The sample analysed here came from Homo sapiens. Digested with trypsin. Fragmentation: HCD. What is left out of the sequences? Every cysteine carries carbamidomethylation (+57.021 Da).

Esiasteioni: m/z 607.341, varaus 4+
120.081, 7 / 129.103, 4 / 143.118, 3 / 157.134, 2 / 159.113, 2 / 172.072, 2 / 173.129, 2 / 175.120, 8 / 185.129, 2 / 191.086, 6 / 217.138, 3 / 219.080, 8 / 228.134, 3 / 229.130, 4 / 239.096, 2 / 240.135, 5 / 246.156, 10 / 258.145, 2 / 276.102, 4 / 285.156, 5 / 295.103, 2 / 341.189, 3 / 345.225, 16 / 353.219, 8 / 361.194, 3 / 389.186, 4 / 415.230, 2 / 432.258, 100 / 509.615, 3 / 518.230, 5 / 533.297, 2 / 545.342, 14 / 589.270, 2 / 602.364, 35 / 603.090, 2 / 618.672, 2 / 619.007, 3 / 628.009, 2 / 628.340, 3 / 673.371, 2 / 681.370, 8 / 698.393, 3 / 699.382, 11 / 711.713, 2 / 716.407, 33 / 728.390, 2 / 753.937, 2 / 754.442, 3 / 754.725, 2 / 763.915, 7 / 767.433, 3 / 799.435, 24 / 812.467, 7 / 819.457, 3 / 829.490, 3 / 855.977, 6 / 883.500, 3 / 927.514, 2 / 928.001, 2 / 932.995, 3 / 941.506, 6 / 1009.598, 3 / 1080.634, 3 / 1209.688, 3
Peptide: M[Oxidation]AGLEAQKRPLMLAALNGLSVAR
Probability correct: 0.99
Modified residues: oxidation on M1 | Monoisotopic mass: 2425.3298 Da | Intensity explained: 82% | Bond coverage: 15 of 22 | Species: Homo sapiens | Observed mass: 2425.335 Da
What each peak is: y4 (432.26), y6 (602.36), y7 (716.41), b15^2+ (799.44), y3 (345.23), y5 (545.34), y7-17 (699.38), y2 (246.16), b2 (219.08), y1 (175.12), b14^2+ (763.92), y8-17 (812.47), b16^2+ (855.98), b18^2+ (941.51), a2 (191.09), b5 (518.23), int LNG (285.16), int GLS-18 (240.14), b3 (276.10), b4 (389.19), y2-17 (229.13), int LN (228.13), y9-17 (883.50), y7-18 (698.39), b18^3+ 13C (628.34), a4 (361.19), b18-17^2+ (933.00), b14^3+ (509.62), y8 (829.49), b18^3+ (628.01), int LA-28 (157.13), precursor-17^4+ (603.09), b6 (589.27), int LA (185.13), b13^2+ (728.39), int GLS (258.15), int NG (172.07), b15^3+ (533.30), y4-17 (415.23)